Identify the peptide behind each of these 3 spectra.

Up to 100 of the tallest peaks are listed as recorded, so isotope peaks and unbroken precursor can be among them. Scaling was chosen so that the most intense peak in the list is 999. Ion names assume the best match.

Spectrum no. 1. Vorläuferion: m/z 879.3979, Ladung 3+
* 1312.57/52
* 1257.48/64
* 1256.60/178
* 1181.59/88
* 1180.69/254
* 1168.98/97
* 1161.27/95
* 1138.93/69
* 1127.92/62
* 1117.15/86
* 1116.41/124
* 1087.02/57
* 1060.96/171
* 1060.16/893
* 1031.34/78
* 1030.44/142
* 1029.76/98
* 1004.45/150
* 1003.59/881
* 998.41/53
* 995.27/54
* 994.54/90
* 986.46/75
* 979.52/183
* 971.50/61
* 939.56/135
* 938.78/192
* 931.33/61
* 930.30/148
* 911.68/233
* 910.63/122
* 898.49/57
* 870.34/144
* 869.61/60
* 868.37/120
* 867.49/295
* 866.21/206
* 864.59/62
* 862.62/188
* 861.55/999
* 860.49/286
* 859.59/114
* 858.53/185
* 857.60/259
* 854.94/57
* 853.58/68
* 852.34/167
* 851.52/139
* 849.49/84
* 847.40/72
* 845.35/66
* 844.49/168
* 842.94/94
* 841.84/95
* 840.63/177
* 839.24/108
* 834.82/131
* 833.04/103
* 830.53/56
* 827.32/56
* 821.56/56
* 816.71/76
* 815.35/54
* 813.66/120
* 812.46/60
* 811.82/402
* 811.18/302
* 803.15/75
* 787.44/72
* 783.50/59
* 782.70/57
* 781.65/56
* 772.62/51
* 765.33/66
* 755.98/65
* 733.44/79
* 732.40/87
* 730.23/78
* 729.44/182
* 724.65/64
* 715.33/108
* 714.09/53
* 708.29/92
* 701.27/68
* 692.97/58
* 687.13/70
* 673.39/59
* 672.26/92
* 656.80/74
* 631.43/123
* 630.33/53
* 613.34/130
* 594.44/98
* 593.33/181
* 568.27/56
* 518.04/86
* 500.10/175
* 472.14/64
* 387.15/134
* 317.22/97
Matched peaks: {"1060.16": "y17++", "1003.59": "y16++", "811.18": "y13++", "1180.69": "y19++", "938.78": "y15++", "729.44": "y12++", "870.34": "b7-H2O", "387.15": "b3-H2O", "613.34": "b5-H2O", "1116.41": "y18++", "631.43": "b5", "732.40": "a6", "518.04": "b4", "998.41": "b8-H2O"}
Best candidate: EM[Oxidation]QLLEQQYGFM[Oxidation]TSEHQYVSR - fairly confident
Chemical formula: C113H170N30O39S2; Explained intensity: 26%; Taxon: Ceratopteris richardii

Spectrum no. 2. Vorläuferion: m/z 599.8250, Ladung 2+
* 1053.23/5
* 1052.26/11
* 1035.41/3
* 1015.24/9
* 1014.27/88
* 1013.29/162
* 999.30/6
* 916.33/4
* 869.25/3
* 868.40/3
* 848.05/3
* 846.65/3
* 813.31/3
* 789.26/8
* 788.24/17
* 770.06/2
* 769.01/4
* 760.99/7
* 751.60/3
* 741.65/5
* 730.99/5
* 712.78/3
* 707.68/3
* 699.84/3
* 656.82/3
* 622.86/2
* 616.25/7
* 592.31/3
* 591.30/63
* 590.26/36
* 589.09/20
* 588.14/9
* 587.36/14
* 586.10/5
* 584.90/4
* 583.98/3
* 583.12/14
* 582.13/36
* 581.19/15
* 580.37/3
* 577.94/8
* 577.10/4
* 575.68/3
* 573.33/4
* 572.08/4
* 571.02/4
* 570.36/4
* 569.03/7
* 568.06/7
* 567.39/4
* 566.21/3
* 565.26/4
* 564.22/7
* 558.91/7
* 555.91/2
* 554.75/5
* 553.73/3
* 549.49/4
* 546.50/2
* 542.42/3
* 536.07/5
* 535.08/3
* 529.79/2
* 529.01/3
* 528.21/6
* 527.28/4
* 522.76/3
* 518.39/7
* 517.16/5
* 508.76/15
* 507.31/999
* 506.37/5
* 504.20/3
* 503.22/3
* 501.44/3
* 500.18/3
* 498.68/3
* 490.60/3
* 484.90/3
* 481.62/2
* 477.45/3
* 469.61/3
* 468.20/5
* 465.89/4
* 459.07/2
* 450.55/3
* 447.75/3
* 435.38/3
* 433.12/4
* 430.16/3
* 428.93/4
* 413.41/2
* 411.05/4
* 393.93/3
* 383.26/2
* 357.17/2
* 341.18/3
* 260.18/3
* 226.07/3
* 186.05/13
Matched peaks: {"507.31": "y10++", "1013.29": "y10", "1014.27": "y10 isotope"}
Best candidate: GQPQGDVSVALK - fairly confident
Chemical formula: C51H87N15O18; Explained intensity: 68%; Taxon: Ceratopteris richardii

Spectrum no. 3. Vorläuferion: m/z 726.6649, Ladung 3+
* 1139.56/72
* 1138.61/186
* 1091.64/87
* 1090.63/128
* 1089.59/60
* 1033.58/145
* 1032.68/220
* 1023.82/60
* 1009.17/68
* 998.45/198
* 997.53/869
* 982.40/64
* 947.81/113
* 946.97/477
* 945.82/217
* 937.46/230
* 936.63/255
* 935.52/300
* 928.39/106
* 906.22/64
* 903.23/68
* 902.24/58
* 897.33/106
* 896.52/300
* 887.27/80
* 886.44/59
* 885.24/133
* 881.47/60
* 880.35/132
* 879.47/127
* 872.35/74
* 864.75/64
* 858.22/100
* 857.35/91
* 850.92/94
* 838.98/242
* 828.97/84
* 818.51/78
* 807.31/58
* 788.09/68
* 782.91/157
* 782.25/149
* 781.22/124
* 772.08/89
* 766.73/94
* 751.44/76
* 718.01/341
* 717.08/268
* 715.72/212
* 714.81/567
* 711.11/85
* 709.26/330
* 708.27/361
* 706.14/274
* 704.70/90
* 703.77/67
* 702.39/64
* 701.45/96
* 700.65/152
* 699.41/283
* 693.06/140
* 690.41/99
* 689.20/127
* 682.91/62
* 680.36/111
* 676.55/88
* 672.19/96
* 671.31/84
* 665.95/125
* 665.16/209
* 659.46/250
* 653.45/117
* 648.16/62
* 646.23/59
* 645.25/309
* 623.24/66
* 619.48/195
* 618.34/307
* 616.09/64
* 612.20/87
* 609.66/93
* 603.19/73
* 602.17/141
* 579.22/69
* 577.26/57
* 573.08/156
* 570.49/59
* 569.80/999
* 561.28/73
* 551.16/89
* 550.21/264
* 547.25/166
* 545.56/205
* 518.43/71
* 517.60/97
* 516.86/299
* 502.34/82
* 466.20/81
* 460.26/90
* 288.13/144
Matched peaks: {"997.53": "y18++", "946.97": "y17++", "645.25": "y12++", "618.34": "y6", "896.52": "y16++", "838.98": "y15++", "945.82": "b18++", "547.25": "y5", "782.25": "y14++", "288.13": "y2", "609.66": "y11++", "460.26": "y4", "502.34": "b5", "818.51": "y8", "872.35": "b8-H2O", "623.24": "b11++"}
Best candidate: LATTDLC[Carbamidomethyl]DAHM[Oxidation]DSIASGDLR - confident
Chemical formula: C87H144N26O35S2; Explained intensity: 23%; Taxon: Ceratopteris richardii

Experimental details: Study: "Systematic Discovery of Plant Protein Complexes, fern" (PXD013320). Sampled organism(s): Ceratopteris richardii. Protease: trypsin. Source instrument: Orbitrap Fusion. Fragment tolerance: 0.5 m/z.